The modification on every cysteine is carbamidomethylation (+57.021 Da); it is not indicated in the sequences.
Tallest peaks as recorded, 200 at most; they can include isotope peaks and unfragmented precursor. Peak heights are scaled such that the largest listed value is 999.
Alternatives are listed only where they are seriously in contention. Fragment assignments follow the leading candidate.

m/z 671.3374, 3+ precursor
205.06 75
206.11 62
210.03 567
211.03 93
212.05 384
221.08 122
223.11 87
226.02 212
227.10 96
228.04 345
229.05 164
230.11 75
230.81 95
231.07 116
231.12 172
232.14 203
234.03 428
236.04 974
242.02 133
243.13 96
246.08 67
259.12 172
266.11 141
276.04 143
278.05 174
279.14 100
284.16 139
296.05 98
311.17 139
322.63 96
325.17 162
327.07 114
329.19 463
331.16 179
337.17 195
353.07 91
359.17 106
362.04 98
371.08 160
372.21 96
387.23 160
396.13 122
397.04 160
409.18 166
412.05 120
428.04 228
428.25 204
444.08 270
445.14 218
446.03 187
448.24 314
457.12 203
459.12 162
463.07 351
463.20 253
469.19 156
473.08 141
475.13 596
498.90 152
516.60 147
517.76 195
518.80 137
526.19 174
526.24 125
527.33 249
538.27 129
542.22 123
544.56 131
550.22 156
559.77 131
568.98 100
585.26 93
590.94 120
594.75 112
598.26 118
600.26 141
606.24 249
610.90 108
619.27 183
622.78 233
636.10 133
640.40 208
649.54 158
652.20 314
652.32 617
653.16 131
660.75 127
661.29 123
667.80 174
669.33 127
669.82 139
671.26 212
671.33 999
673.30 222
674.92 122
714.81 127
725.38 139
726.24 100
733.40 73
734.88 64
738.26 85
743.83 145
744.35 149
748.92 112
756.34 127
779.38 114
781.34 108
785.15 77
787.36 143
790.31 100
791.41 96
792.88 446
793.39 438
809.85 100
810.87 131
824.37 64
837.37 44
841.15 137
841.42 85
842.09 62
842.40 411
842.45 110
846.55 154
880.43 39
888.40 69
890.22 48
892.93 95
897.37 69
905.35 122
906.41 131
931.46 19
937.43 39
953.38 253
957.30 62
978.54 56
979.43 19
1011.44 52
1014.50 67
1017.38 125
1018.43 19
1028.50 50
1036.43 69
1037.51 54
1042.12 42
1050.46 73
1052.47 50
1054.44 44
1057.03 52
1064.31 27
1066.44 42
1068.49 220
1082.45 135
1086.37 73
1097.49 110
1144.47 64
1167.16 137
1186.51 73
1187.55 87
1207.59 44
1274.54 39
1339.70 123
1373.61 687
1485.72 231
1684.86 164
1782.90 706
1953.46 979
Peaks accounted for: 671.33 prec+++; 1782.90 y19; 329.19 b3; 792.88 y17++; 842.40 y18++; 527.33 b5; 622.78 y13++; 640.40 b6; 428.25 b4; 311.17 b3-H2O; 585.26 y12-H2O++; 230.11 b2; 1050.46 y11; 979.43 y10
Interpretation: TQVVVIGAGHAGCEAAAASSR, 90%
Mods: only the fixed ones
Elemental formula: C82H138N28O29S
Monoisotopic mass: 2010.9905 Da
Error: -0.1 ppm
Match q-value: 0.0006
Protein: Mitochondrial translation optimization protein 1 (MTO1, P53070)
Position in protein: 37-57
Taxon: Saccharomyces cerevisiae
Residues the ladder does not order: T1-Q2, G7-A8, G9-H10, G12-R21

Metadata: organism=Saccharomyces cerevisiae. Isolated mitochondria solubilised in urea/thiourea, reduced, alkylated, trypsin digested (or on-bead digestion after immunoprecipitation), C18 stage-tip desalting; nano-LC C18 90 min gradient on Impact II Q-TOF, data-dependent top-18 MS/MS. Experimental condition: material: mitochondria. Enzyme used for proteolysis: trypsin. MS instrument: impact II. Processing: isotope clusters collapsed and converted to charge 1; other peaks left as measured.